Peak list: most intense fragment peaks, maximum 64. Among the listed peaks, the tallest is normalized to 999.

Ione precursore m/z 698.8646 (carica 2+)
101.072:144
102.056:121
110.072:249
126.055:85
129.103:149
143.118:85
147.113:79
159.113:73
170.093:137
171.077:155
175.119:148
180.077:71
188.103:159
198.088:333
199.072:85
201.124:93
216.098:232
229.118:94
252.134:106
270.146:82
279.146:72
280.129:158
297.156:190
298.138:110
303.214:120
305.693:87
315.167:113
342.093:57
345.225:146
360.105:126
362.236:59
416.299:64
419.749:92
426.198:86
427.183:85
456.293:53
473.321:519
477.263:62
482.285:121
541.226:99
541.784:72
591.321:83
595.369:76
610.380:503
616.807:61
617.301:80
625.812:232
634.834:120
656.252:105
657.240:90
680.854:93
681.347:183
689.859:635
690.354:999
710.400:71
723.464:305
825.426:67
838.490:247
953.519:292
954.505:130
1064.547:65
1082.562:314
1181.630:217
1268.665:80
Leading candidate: QSVEN(deam)DIHGLRK
Match probability: 0.99
PTMs: deamidation on N5
Elemental formula: C58H97N19O21
Calculated mass: 1395.7106 Da
Precursor error: +2.9 ppm
Matched intensity: 79%
Cleavages seen: 11 of 11
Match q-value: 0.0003
What each peak is:
101.072:144 (a1)
102.056:121 (imm E)
110.072:249 (imm H)
126.055:85 (?)
129.103:149 (y1-H2O)
143.118:85 (?)
147.113:79 (y1)
159.113:73 (?)
170.093:137 (?)
171.077:155 (?)
175.119:148 (?)
180.077:71 (?)
188.103:159 (a2)
198.088:333 (b2-H2O)
199.072:85 (b2-NH3)
201.124:93 (internal VE-CO)
216.098:232 (b2)
229.118:94 (internal VE)
252.134:106 (?)
270.146:82 (?)
279.146:72 (?)
280.129:158 (?)
297.156:190 (b3-H2O)
298.138:110 (b3-NH3)
303.214:120 (y2)
305.693:87 (?)
315.167:113 (b3)
342.093:57 (internal EN(deam)D-H2O)
345.225:146 (?)
360.105:126 (internal EN(deam)D)
362.236:59 (y6++)
416.299:64 (y3)
419.749:92 (y7++)
426.198:86 (b4-H2O)
427.183:85 (b4-NH3)
456.293:53 (y4-NH3)
473.321:519 (y4)
477.263:62 (y8++)
482.285:121 (?)
541.226:99 (b5-H2O)
541.784:72 (y9++)
591.321:83 (y10++)
595.369:76 (?)
610.380:503 (y5)
616.807:61 (b11-H2O++)
617.301:80 (b11-NH3++)
625.812:232 (b11++)
634.834:120 (y11++)
656.252:105 (b6-H2O)
657.240:90 (b6-NH3)
680.854:93 (?)
681.347:183 (?)
689.859:635 (parent-H2O++)
690.354:999 (parent-NH3++)
710.400:71 (?)
723.464:305 (y6)
825.426:67 (?)
838.490:247 (y7)
953.519:292 (y8)
954.505:130 (?)
1064.547:65 (y9-H2O)
1082.562:314 (y9)
1181.630:217 (y10)
1268.665:80 (y11)

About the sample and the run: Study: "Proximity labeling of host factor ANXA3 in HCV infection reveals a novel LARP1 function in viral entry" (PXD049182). Protease used: trypsin. Which instrument and fragmentation? Q Exactive and HCD.